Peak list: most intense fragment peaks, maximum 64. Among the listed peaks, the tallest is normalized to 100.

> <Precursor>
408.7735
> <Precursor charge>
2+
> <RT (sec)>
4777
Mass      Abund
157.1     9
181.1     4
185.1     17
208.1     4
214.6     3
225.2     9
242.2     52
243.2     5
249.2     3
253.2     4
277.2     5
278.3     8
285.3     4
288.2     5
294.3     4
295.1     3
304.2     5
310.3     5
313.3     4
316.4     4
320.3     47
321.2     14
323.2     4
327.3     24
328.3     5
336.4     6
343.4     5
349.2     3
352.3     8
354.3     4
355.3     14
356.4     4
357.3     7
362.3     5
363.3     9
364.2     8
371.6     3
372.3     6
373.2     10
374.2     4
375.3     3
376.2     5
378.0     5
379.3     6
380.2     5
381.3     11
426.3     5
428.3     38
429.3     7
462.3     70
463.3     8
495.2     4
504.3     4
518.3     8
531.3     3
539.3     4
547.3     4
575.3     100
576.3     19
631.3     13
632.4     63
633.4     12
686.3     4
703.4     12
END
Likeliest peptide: LAGLALPR[+6.0201] (prob. 99%)
Modified residues: a heavy SILAC label on R8; Chemical formula: C31[13C]6H67N11O9; Precursor mass error: -0.0 ppm; Share of listed intensity explained: 55%; Bond coverage: 7 of 7; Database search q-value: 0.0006; Protein's organism: Homo sapiens; Measured neutral mass: 815.532 Da; Order taken from the database: none
Assignments: y1 at 181.1, y2 at 278.3, y4 at 462.3, y5 at 575.3, y6 at 632.4, y7 at 703.4, b2 at 185.1, b3 at 242.2, b4 at 355.3, b5 at 426.3, b6 at 539.3, y3-18 at 373.2, b3-17 at 225.2, a2 at 157.1, b4 isotope at 356.4, y4 isotope at 463.3, y5 isotope at 576.3, y6 isotope at 633.4

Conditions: Biological source: Homo sapiens. Recorded for this sample: strain: RPE-1; material: cell lysate; extract: GFP nanotrap immunoprecipitation; silac channels: GFP (light), GFP-SNX3 (medium), GFP-SNX12 (heavy). The protein sample was treated with trypsin for digestion. MS instrument: LTQ Orbitrap Velos | fragmentation: CID. The fragment scans are low resolution (about ±0.5 m/z).